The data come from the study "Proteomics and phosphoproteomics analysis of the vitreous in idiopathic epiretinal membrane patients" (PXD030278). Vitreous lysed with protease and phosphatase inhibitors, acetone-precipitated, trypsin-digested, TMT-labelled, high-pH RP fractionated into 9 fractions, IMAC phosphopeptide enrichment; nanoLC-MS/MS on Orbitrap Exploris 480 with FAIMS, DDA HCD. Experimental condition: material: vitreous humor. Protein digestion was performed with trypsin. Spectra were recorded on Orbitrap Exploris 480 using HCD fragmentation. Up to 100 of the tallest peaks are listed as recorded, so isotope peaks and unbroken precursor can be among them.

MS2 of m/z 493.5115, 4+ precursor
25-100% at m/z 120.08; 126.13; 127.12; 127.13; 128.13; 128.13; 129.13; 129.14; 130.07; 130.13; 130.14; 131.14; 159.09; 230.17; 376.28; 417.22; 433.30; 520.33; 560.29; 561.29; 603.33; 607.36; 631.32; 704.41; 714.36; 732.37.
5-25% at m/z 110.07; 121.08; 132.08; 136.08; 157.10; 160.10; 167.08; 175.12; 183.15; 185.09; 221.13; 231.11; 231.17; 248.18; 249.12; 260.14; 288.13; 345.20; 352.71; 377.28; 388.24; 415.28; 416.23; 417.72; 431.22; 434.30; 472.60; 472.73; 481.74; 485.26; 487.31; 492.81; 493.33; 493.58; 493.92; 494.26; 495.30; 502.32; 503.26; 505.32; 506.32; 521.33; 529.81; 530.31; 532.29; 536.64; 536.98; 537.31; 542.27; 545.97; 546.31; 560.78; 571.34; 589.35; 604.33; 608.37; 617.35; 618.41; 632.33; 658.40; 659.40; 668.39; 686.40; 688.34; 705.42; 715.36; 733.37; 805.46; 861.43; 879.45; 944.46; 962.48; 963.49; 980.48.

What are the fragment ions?
- 120.08: imm. F
- 560.29: b4
- 520.33: y3
- 631.32: b5
- 230.17: cleaved tag
- 607.36: y4
- 159.09: imm. W
- 433.30: y2
- 704.41: y5
- 376.28: y1
- 131.14: reporter ion
- 127.12: reporter ion
- 130.13: reporter ion
- 732.37: b6
- 128.13: reporter ion
- 130.14: reporter ion
- 127.13: reporter ion
- 126.13: reporter ion
- 714.36: b6-H2O
- 603.33: a5
- 561.29: b4 iso1
- 129.13: reporter ion
- 128.13: reporter ion
- 129.14: reporter ion
- 503.26: b3
- 221.13: int(TF-CO)
- 962.48: b8-H2O
- 288.13: int(TW)
- 608.37: y4 iso1
- 705.42: y5 iso1
- 632.33: b5 iso1
- 521.33: y3 iso1
- 345.20: b1
- 589.35: y4-H2O
- 260.14: int(TW-CO)
- 416.23: b2
- 686.40: y5-H2O
- 352.71: y5(2+)
- 502.32: y3-H2O
- 157.10: int(PS-CO)
- 434.30: y2 iso1
- 963.49: b8-H2O iso1
- 733.37: b6 iso1
- 249.12: int(TF)
- 879.45: b7
- 861.43: b7-H2O
- 485.26: b3-H2O
- 231.17: cleaved tag iso1
- 980.48: b8
- 185.09: int(PS)
- 167.08: int(PS-H2O)
- 532.29: a4
- 715.36: b6-H2O iso1
- 542.27: b4-H2O
- 805.46: y6
- 604.33: a5 iso1
- 121.08: imm. F iso1
- 377.28: y1 iso1
- 388.24: a2
- 160.10: imm. W iso1
- 231.11: int(TF-H2O)

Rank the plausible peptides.
[TMT6plex]-DASGATFTWTPSSGK[TMT6plex], confident, 99%

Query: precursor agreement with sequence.
Referenced to the computed m/z of 493.5111, the error is +0.9 ppm.

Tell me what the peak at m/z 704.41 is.
At m/z 704.41: y5, corresponding to the last 5 residues (PSSGK), charge 1+.

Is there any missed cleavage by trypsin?
Zero.

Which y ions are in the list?
y1, y2, y3, y4, y5 and y6.